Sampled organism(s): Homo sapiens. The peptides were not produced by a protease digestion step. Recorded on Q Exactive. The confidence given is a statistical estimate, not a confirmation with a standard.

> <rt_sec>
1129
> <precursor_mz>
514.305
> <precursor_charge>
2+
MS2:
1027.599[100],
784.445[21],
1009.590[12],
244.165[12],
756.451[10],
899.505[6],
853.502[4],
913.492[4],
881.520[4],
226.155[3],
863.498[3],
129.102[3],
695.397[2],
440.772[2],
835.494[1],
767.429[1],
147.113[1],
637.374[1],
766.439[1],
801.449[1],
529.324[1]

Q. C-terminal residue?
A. Lysine, K.

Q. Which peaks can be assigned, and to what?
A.
- 147.113: y1 +K
- 244.165: y2 +P
- 440.772: y8(2+)
- 529.324: b4
- 784.445: b7 +PSA
- 129.102: y1-18
- 226.155: y2-18
- 695.397: b6-18
- 766.439: b7-18
- 756.451: a7
- 1027.599: p
- 637.374: int(PRKPSA)

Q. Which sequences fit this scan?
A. FPRKPSAPK
Reliability: 99%

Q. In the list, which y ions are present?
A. y1, y2 and y8.

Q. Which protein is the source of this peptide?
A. Large ribosomal subunit protein eL13 (RPL13, P26373), residues 127 to 135.

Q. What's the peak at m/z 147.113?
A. The annotation at m/z 147.113 is y1, which stands for the last residue (K), charge 1+.